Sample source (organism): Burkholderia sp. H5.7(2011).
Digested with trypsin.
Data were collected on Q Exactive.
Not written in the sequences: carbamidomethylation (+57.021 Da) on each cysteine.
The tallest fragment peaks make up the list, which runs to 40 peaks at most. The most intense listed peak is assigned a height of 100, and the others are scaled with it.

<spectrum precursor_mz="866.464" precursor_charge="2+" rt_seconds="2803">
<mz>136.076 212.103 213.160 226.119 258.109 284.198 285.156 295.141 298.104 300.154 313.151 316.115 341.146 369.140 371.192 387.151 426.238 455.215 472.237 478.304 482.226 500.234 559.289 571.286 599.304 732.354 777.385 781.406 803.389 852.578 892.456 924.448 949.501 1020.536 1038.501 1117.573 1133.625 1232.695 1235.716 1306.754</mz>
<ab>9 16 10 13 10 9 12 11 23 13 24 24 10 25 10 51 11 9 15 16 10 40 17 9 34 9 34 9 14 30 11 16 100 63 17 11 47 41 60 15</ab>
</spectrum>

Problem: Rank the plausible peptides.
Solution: EADAIVIAPASTDFLAK
Match probability: 0.99

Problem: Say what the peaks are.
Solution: 213.160 = int(IV); 258.109 = int(ADA); 284.198 = int(AIV); 298.104 = b3-18; 300.154 = int(DAI); 316.115 = b3; 369.140 = b4-18; 371.192 = int(ADAI); 387.151 = b4; 472.237 = a5; 478.304 = y4; 482.226 = b5-18; 500.234 = b5; 599.304 = b6; 781.406 = y7; 949.501 = y9; 1020.536 = y10; 1133.625 = y11; 1232.695 = y12

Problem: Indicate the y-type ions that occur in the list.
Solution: y4, y7, y9, y10, y11 and y12.

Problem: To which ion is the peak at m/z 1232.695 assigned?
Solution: m/z 1232.695, ion y12, the last 12 residues (VIAPASTDFLAK), charge 1+.

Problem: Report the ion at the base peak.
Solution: m/z 949.501 represents y9, namely the last 9 residues (PASTDFLAK), charge 1+.

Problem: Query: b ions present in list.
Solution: b3, b4, b5 and b6.